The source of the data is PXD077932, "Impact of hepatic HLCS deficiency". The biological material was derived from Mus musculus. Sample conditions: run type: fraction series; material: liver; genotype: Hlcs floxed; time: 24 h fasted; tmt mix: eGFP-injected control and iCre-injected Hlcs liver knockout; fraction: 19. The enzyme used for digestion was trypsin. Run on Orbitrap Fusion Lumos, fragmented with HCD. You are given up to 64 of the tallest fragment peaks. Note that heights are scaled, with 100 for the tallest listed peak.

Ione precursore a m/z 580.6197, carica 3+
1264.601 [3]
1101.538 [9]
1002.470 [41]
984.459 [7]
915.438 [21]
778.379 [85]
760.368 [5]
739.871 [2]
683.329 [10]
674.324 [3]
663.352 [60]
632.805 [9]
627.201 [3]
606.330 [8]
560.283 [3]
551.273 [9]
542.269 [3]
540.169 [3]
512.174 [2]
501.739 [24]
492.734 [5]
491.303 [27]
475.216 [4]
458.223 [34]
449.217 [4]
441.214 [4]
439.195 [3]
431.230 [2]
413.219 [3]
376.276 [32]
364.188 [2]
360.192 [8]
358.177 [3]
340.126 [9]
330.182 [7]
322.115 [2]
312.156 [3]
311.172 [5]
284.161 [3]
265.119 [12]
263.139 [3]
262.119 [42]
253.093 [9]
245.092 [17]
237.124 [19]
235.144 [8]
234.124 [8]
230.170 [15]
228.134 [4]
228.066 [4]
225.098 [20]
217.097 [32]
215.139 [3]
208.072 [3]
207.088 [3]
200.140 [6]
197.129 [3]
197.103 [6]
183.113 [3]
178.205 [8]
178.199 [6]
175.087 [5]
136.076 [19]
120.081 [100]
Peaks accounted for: y1 (376.276), y2 (491.303), y3 (606.330), y4 (663.352), y5 (778.379), y6 (915.438), y6^2 (458.223), y7 (1002.470), y7^2 (501.739), y8 (1101.538), y8^2 (551.273), y9 (1264.601), y9^2 (632.805), y10^2 (683.329), y11^2 (739.871), b2 (262.119), y5-H2O (760.368), y6-H2O^2 (449.217), y7-H2O (984.459), y7-H2O^2 (492.734), y8-H2O^2 (542.269), y10-H2O^2 (674.324), b2-NH3 (245.092), b3-NH3 (358.177), a2 (234.124), SH-CO internal (197.103), LT-H2O internal (197.129), NL-CO internal (200.140), SH-H2O internal (207.088), LT internal (215.139), SH internal (225.098), NL internal (228.134), YV-CO internal (235.144), TY-CO internal (237.124), HD internal (253.093), YV internal (263.139), TY internal (265.119), SHD-H2O internal (322.115), SHD internal (340.126), TYV internal (364.188), VSHD internal (439.195), imm F (120.081), imm Y (136.076), cleaved tag (230.170)
Candidate sequences:
* FNLTYVSHDGDDK[TMT6plex], probability 99%
Modifications: a TMT 6/10/11-plex tag on K13; Molecular formula: C74[13C]4H115N18[15N]O26; Calculated mass: 1738.8365 Da; Bonds covered: 11 of 12; Protein match: Threonine--tRNA ligase 1, cytoplasmic (Tars1, Q9D0R2); Organism: Mus musculus; Measured neutral mass: 1738.837 Da